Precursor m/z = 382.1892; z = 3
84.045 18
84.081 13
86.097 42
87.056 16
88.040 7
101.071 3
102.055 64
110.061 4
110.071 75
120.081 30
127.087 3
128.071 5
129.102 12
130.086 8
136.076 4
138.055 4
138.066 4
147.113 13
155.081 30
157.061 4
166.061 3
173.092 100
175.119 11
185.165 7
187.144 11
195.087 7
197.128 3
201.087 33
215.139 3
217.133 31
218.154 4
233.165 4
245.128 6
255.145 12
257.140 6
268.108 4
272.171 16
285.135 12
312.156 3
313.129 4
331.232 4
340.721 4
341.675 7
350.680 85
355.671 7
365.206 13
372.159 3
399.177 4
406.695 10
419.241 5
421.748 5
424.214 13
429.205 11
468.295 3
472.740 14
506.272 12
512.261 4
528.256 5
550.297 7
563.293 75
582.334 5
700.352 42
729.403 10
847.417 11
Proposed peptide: AEPFHGSFPR [very high, 99%]
Modifications: none; Elemental formula: C53H73N15O14; Calculated mass: 1143.5461 Da; Mass error: -0.3 ppm; Intensity explained: 66%; Backbone bonds with an ion: 8 of 9; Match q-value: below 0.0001; Residues the ladder does not order: A1-E2
Interpreted peaks:
* 173.092 = a2
* 350.680 = y6++
* 563.293 = y5
* 110.071 = immonium H
* 102.055 = immonium E
* 700.352 = y6
* 201.087 = b2
* 120.081 = immonium F
* 84.045 = immonium E-H2O
* 272.171 = y2
* 472.740 = y8++
* 424.214 = y7++
* 285.135 = int FH
* 255.145 = y2-NH3
* 506.272 = y4
* 175.119 = y1
* 847.417 = y7
* 195.087 = int HG
* 341.675 = y6-H2O++
* 245.128 = y4-NH3++
* 257.140 = int FH-CO
* 528.256 = y9-H2O++
* 419.241 = y3

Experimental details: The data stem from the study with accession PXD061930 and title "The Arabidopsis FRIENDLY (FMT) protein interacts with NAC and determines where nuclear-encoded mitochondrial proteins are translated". Origin (species): Arabidopsis thaliana. The study asks which proteins are near the Arabidopsis FRIENDLY (FMT) protein during translation, using TurboID proximity labelling. Seedlings expressing Turbo-FMT or the Turbo-YFP control were labelled with biotin, with or without prior cycloheximide to block translation. Biotinylated proteins were purified and identified by LC-MS/MS. Proteins were digested with trypsin. Data acquired on Q Exactive Plus.